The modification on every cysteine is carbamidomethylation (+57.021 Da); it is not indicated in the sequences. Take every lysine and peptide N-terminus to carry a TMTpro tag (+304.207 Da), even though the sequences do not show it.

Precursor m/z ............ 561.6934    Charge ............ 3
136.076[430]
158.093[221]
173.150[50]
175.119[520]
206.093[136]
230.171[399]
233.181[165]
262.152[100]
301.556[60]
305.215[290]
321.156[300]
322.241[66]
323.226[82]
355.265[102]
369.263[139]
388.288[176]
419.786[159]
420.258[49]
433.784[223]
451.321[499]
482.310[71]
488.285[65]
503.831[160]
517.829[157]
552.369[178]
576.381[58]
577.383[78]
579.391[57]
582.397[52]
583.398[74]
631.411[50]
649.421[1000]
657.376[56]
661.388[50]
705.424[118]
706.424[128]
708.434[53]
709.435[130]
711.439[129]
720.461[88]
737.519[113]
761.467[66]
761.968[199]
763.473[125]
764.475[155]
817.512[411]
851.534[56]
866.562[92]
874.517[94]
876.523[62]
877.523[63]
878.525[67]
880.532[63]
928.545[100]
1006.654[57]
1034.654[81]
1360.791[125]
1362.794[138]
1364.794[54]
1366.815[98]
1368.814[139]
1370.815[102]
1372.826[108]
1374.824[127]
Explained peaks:
- 451.321: y1 +K
- 552.369: y2 +T
- 649.421: y3 +P
- 720.461: y4 +A
- 817.512: y5 +P
- 737.519: b1 +K
- 369.263: b1^2
- 866.562: b2 +E
- 433.784: b2^2
- 482.310: b3^2 +P
- 1034.654: b4 +A
- 517.829: b4^2
- 631.411: y3-H2O
- 928.545: y6-H2O
- 1006.654: a4
- 305.215: whole tag
Top candidate: KEPAPTK
Chance of being right: 99%
Next best: nothing close
Modifications: only the fixed ones
Formula: C58[13C]21H134N12[15N]6O20
Monoisotopic mass: 1682.0548 Da
Share of listed intensity explained: 37%
Protein's organism: Rattus norvegicus
Observed mass: 1682.058 Da

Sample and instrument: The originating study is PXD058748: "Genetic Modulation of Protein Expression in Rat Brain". The sample comes from Rattus norvegicus. Sample conditions: material: whole brain. Protease: trypsin. The instrument in this experiment was Orbitrap Fusion; ions were fragmented by HCD.